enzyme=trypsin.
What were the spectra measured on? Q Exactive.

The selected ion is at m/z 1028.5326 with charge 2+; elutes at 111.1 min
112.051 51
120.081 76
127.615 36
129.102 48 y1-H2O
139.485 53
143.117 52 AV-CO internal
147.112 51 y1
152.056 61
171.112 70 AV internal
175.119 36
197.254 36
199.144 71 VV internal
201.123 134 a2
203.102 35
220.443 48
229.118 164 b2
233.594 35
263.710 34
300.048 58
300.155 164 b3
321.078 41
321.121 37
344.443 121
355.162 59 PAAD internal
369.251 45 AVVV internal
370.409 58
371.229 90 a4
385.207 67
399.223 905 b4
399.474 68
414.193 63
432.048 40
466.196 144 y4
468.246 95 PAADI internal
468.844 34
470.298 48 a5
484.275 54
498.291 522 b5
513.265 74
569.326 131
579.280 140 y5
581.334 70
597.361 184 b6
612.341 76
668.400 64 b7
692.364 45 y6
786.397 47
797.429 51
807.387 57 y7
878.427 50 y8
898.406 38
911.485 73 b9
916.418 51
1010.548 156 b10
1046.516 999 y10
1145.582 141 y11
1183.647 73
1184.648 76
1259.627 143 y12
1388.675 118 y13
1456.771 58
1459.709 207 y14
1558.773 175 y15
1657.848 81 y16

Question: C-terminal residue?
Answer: Lysine, K.

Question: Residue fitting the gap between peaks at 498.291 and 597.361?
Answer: Measured gap 99.070 versus residue mass 99.068: a match to valine (V).

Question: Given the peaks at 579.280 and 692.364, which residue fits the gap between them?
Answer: It works out to 113.084, which fits leucine or isoleucine (L/I) (residue mass 113.084).

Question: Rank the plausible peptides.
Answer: DIAVVVAENVPAADILSECK, confident, 99%

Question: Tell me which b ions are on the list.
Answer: b2, b3, b4, b5, b6, b7, b9 and b10.

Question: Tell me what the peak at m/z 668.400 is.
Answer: The peak at m/z 668.400 is the ion b7, which here means the first 7 residues (DIAVVVA), charge 1+.